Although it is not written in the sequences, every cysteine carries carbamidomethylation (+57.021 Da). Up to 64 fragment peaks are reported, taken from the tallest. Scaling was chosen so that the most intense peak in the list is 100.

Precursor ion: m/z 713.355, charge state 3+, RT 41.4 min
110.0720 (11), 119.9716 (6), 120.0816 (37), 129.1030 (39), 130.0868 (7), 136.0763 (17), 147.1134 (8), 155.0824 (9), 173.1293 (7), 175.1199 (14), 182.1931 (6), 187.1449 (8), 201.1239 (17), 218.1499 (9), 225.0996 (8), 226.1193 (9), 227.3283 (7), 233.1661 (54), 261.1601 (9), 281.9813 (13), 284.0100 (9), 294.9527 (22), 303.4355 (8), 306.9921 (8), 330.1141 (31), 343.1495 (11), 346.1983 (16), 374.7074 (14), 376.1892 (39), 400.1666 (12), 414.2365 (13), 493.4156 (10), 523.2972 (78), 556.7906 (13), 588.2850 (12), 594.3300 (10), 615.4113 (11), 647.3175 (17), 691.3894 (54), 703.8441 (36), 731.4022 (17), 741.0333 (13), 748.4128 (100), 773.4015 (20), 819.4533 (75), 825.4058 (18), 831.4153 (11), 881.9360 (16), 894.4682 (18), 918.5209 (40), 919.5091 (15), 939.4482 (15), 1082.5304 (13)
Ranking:
#1 IFDLGSDN(+0.98)EEVVAGPAPAHAK	0.90
Monoisotopic mass: 2137.0328 Da | Neutral mass: 2137.043 Da | Order taken from the database: I1-F2, G5-V11, P17-H19
Annotated peaks:
ion	m/z
immonium H	110.0720
immonium F	120.0816
y1-H2O	129.1030
y1-NH3	130.0868
y1	147.1134
int. GP	155.0824
y2-NH3	201.1239
y2	218.1499
int. AGP	226.1193
a2	233.1661
b2	261.1601
y7^2	346.1983
y8^2	374.7074
b3	376.1892
y5	523.2972
y6	594.3300
y7	691.3894
y8	748.4128
y9	819.4533
y17^2	825.4058
y18^2	881.9360
y10	918.5209
y19^2	939.4482

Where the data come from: Sample organism: Homo sapiens. Digest: trypsin. Spectra were acquired by HCD fragmentation.